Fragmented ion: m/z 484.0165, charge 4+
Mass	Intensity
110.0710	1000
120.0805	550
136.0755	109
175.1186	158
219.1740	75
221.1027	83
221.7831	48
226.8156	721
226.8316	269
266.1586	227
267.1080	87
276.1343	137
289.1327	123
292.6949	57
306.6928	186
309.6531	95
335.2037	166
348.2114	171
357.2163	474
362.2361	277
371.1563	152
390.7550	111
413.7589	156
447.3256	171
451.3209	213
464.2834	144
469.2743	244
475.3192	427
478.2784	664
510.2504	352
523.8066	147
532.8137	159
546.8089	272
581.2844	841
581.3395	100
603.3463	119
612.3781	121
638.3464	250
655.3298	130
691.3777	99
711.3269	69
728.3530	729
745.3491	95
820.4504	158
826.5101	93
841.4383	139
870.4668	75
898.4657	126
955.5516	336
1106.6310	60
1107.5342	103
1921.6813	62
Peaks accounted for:
Imm-H: 110.0710
Imm-F: 120.0805
y1: 175.1186
EH internal: 267.1080
FAG internal: 276.1343
y2-NH3: 289.1327
b3^2: 306.6928
b4-H2O^2: 348.2114
b4^2: 357.2163
b1: 362.2361
b5^2: 413.7589
a2: 447.3256
b6-H2O^2: 469.2743
b2: 475.3192
b6^2: 478.2784
y4: 510.2504
b7^2: 546.8089
y5: 581.2844
b8^2: 603.3463
b3: 612.3781
y6-NH3: 711.3269
y6: 728.3530
b5: 826.5101
y7: 841.4383
b6: 955.5516
y9: 1107.5342
Likeliest peptide: [+304.2071]-GIHTLEHLFAGFMR
Est. probability: 99%
Competing matches: none
Modifications: a TMTpro tag on the N-terminus | Molecular formula: C83[13C]7H138N22[15N]2O21S | Theoretical neutral mass: 1932.0365 Da | Intensity explained: 67% | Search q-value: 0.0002

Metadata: Digested with trypsin. The measurements were made on Orbitrap Fusion Lumos.